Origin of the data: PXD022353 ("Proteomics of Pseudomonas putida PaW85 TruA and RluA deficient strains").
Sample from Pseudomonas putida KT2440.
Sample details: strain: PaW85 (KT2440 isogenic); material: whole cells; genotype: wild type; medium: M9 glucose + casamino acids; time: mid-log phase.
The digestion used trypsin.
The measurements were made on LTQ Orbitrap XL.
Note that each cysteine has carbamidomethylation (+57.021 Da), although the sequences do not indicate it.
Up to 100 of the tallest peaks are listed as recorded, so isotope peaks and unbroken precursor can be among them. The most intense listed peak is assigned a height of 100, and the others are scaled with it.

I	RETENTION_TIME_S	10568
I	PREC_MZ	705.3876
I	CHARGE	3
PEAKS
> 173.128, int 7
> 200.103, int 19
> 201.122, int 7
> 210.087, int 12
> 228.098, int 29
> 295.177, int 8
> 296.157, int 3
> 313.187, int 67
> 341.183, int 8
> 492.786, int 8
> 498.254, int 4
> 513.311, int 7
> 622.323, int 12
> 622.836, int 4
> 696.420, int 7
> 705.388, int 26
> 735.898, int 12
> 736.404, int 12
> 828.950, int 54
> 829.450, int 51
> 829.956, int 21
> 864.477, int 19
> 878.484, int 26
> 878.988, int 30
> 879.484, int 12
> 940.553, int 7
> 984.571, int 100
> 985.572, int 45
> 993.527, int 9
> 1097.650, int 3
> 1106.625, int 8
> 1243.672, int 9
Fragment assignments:
mz,ion
498.254,y4
864.477,y8
993.527,y9 +E
1106.625,y10 +I
1243.672,y11 +H
735.898,y14++ +AGV
828.950,y16++ +SV
878.484,y17++ +V
228.098,b3-H2O
341.183,b4-H2O
705.388,precursor+++
736.404,y14++ 13C
829.450,y16++ 13C
829.956,y16++ 13C2
878.988,y17++ 13C
879.484,y17++ 13C2
Match: GTSLVSVAGVHIEPLGVYSTK
Posterior probability: 0.90
PTMs: none; Chemical formula: C95H156N24O30; Mass error: -0.4 ppm; Source protein: Methionine ABC transporter, periplasmic binding protein (metQ, Q88RL7); Residues: 87-107; Protein's organism: Pseudomonas putida; Order not fixed by the main ion series: G1-L4, S6-V7, A8-V10, P14-V17, Y18-K21